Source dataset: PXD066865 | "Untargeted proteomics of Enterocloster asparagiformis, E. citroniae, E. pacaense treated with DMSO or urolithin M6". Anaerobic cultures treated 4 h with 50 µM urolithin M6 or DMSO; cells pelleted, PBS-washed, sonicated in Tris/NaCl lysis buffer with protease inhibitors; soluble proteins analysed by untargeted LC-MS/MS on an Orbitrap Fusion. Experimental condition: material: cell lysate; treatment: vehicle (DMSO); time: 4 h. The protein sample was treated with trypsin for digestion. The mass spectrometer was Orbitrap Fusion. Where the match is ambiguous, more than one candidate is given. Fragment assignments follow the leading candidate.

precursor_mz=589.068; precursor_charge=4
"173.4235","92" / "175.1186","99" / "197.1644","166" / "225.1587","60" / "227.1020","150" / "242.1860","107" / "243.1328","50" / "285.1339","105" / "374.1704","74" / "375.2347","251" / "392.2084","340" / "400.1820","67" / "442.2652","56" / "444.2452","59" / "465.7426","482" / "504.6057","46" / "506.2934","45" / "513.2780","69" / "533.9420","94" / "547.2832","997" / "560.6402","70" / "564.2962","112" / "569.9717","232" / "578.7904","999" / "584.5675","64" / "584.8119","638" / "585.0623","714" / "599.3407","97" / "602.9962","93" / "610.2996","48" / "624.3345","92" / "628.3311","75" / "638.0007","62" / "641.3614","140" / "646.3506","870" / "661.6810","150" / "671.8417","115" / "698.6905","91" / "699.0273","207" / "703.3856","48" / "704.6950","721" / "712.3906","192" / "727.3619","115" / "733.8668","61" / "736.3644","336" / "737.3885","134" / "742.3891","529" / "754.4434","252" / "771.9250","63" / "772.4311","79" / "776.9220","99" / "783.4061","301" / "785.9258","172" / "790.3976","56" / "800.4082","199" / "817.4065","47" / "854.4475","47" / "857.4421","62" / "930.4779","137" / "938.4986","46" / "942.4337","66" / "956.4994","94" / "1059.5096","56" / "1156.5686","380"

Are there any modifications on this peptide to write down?
Modifications to report: none.

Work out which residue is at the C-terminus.
It is arginine (R).

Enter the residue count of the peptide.
It has 21 residues.

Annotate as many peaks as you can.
{"175.12": "y1", "225.16": "b2-NH3", "227.10": "int(PE)", "242.19": "b2", "243.13": "int(IE)", "285.13": "int(FH)", "374.17": "int(PEF)", "375.23": "y3", "392.21": "y7 2+", "400.18": "int(EAAQ)", "442.27": "b4", "444.25": "int(KESV)", "465.74": "y8 2+", "506.29": "b9 2+", "533.94": "y14 3+", "547.28": "y5", "569.97": "b15 3+", "578.79": "y10 2+", "584.57": "p-H2O 4+", "584.81": "p-NH3 4+", "585.06": "p-NH3 4+ iso1", "599.34": "b11 2+", "603.00": "b16 3+", "610.30": "int(PEFHV)", "624.33": "b6-NH3", "638.00": "y17 3+", "641.36": "b6", "646.35": "y6", "661.68": "y18 3+", "671.84": "y12 2+", "703.39": "b13-H2O 2+", "704.70": "y19 3+", "712.39": "b13 2+", "727.36": "y13-H2O 2+", "736.36": "y13 2+", "742.39": "y20 3+", "754.44": "b7", "776.92": "b14-H2O 2+", "783.41": "y7", "785.93": "b14 2+", "800.41": "y14 2+", "854.45": "b15 2+", "930.48": "y8", "956.50": "y17 2+", "1156.57": "y10"}

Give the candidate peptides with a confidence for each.
1. KIEAAQLKESVPEFHVGDTVR - 0.99

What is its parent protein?
Large ribosomal subunit protein bL19 (rplS, C0D0S0, [Clostridium] asparagiforme), residues 28 to 48.